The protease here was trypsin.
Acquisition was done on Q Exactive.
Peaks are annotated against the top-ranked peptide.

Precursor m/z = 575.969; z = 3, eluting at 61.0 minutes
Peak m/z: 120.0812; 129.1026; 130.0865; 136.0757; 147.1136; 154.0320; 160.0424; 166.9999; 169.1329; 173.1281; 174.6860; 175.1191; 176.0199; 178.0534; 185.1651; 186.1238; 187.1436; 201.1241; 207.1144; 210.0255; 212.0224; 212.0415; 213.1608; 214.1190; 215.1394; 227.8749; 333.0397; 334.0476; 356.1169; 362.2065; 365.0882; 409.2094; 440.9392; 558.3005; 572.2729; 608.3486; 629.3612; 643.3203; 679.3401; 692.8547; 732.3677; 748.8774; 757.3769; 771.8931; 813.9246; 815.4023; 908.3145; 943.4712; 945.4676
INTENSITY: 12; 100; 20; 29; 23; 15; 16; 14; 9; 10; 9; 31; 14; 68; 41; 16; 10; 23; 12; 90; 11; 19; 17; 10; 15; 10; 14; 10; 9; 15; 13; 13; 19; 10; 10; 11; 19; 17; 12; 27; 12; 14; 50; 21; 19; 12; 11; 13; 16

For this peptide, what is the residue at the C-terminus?
Lysine (K).

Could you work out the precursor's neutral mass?
Using (m/z − 1.00728) × 3, the mass is 1724.885 Da.

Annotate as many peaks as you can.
{"y1 +K": 147.1136, "y3 +SQ": 362.2065, "y8": 943.4712, "y11++ +NVE": 643.3203, "y12++ +V": 692.8547, "y13++ +E": 757.3769, "y14++ +L": 813.9246, "b2 +VL": 213.1608, "y1-H2O": 129.1026, "y1-NH3": 130.0865, "a2": 185.1651}

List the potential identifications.
VLEVNVEKGMQHSQK (prob. 0.99)

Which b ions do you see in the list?
b2.

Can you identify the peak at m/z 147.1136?
Peak m/z 147.1136 -> y1: the last residue (K), charge 1+.

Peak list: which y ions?
y1, y3, y8, y11, y12, y13 and y14.

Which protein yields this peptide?
Chaperone protein dnaJ 3 (ATJ3, Q94AW8), residues 221 to 235; number of other genes with the same peptide: 2.